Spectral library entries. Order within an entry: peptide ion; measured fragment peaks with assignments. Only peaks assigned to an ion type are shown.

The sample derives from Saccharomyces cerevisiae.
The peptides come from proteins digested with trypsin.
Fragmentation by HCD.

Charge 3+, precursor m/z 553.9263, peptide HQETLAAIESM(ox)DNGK
751.372; 1000 (b7)
680.338; 984 (b6)
110.072; 795 (immonium H)
129.102; 750 (y1-H2O)
796.313; 744 (y7)
609.303; 637 (b5)
147.113; 623 (y1)
667.277; 578 (y6)
732.324; 354 (y7-CH4SO)
130.087; 348 (y1-NH3)
496.221; 321 (b4)
778.302; 276 (y7-H2O)
340.676; 262 (b6²⁺)
266.126; 256 (b2)
204.135; 210 (y2)
580.247; 207 (y5)
318.179; 207 (y3)
723.380; 196 (a7)
102.056; 185 (immonium E)
478.211; 185 (b4-H2O)
Chance of being right: 99%

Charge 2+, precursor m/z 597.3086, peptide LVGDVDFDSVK
185.166; 1000 (a2)
981.457; 821 (y9)
213.161; 210 (b2)
129.103; 194 (y1-H2O)
710.338; 164 (y6)
595.311; 161 (y5)
1080.526; 140 (y10)
333.215; 129 (y3)
809.407; 129 (y7)
147.113; 128 (y1)
120.081; 98 (immonium F)
924.440; 73 (y8)
448.241; 73 (y4)
130.087; 72 (y1-NH3)
272.125; 59 (internal-VGD)
387.153; 52 (internal-GDVD)
378.131; 39 (internal-DFD)
246.183; 26 (y2)
385.209; 23 (b4)
187.108; 23 (internal-SV)
263.103; 22 (internal-DF)
350.135; 22 (internal-FDS)
465.163; 21 (internal-DFDS)
215.104; 21 (internal-DV)
477.198; 20 (internal-DVDF)
157.098; 18 (internal-VG)
270.183; 17 (b3)
577.299; 16 (y5-H2O)
Chance of being right: 99%

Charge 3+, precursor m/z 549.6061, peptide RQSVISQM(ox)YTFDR
471.270; 1000 (b4)
701.328; 852 (y5)
175.120; 740 (y1)
584.352; 666 (b5)
538.265; 542 (y4)
799.449; 423 (b7)
784.364; 366 (y6-CH4SO)
136.076; 356 (immonium Y)
437.216; 353 (y3)
101.071; 352 (immonium Q)
556.359; 334 (a5)
671.389; 284 (b6)
443.277; 278 (a4)
120.081; 253 (immonium F)
183.113; 212 (internal-IS-H2O)
848.366; 196 (y6)
653.376; 193 (b6-H2O)
173.129; 189 (internal-IS-CO)
372.202; 188 (b3)
216.098; 168 (internal-QS)
528.278; 156 (precursor-CH4SO³⁺)
771.456; 146 (a7)
999.461; 117 (y8-CH4SO)
273.122; 101 (y2-NH3)
643.397; 98 (a6)
336.200; 96 (b6²⁺)
327.192; 91 (b6-H2O²⁺)
473.746; 91 (b8²⁺)
912.432; 77 (y7-CH4SO)
479.712; 71 (y7-H2O²⁺)
201.124; 71 (internal-IS)
Chance of being right: 99%

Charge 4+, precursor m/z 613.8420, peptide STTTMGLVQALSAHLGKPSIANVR
756.439; 1000 (y7)
767.449; 996 (y15²⁺)
831.480; 658 (y16²⁺)
941.559; 595 (y9)
822.965; 498 (y16-NH3²⁺)
881.015; 498 (y17²⁺)
161.093; 477 (a2)
675.390; 462 (y13²⁺)
731.932; 392 (y14²⁺)
143.118; 391 (internal-GL-CO)
966.566; 373 (y19²⁺+i)
189.088; 323 (b2)
373.173; 304 (b4-H2O)
171.077; 274 (b2-H2O)
1054.645; 270 (y10)
110.072; 270 (immonium H)
185.093; 267 (internal-PS)
157.098; 256 (internal-PS-CO)
272.126; 256 (b3-H2O)
101.071; 248 (immonium Q)
104.053; 230 (immonium M)
290.119; 230 (internal-TMG)
228.136; 224 (internal-VQ)
966.071; 223 (y19²⁺)
596.357; 208 (y11²⁺)
171.114; 188 (internal-GL)
203.104; 179 (internal-TT)
459.274; 150 (y4)
659.384; 149 (y6)
1031.596; 146 (y20²⁺)
378.723; 146 (y7²⁺)
1191.697; 142 (y11)
189.070; 141 (internal-MG)
822.476; 139 (y16-H2O²⁺)
527.828; 132 (y10²⁺)
302.155; 130 (internal-MGL)
251.152; 130 (internal-HL)
631.880; 123 (y12²⁺)
201.125; 116 (internal-LS)
270.183; 114 (internal-GLV)
587.674; 111 (y17³⁺)
Chance of being right: 99%